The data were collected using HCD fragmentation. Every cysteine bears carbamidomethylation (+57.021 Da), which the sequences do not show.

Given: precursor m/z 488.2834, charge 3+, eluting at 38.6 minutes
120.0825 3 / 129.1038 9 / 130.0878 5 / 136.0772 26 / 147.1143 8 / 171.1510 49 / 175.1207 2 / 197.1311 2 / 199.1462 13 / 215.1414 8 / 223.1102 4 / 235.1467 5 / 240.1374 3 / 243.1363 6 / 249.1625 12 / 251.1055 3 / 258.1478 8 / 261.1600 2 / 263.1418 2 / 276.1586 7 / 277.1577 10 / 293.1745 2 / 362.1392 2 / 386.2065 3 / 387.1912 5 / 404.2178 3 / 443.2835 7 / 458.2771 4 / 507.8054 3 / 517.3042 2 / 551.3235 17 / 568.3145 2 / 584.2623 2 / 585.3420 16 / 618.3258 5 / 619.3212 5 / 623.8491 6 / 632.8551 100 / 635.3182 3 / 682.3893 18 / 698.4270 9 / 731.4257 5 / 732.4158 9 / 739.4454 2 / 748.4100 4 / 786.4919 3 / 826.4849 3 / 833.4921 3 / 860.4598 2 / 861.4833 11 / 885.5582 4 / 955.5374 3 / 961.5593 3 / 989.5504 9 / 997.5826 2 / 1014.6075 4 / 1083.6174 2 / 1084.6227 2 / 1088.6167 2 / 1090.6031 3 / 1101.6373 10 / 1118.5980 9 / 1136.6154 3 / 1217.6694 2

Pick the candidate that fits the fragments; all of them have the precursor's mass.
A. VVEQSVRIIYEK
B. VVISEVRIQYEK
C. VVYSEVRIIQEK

VVYSEVRIIQEK, candidate C.

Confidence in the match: very strong, 99%
Fragment matches:
* 129.10 = y1-H2O
* 130.09 = y1-NH3
* 136.08 = imm. Y
* 147.11 = y1
* 171.15 = a2
* 199.15 = b2
* 223.11 = int. YS-CO
* 235.15 = int. VY-CO
* 251.11 = int. YS
* 258.15 = y2-H2O
* 263.14 = int. VY
* 276.16 = y2
* 386.21 = y3-H2O
* 387.19 = y3-NH3
* 404.22 = y3
* 443.28 = y7 2+
* 507.81 = y8 2+
* 517.30 = y4
* 551.32 = y9 2+
* 585.34 = b10-H2O 2+
* 623.85 = y10-H2O 2+
* 632.86 = y10 2+
* 682.39 = y11 2+
* 786.49 = y6
* 885.56 = y7
* 997.58 = y8-NH3
* 1014.61 = y8
* 1083.62 = y9-H2O
* 1084.62 = y9-H2O isotope
* 1101.64 = y9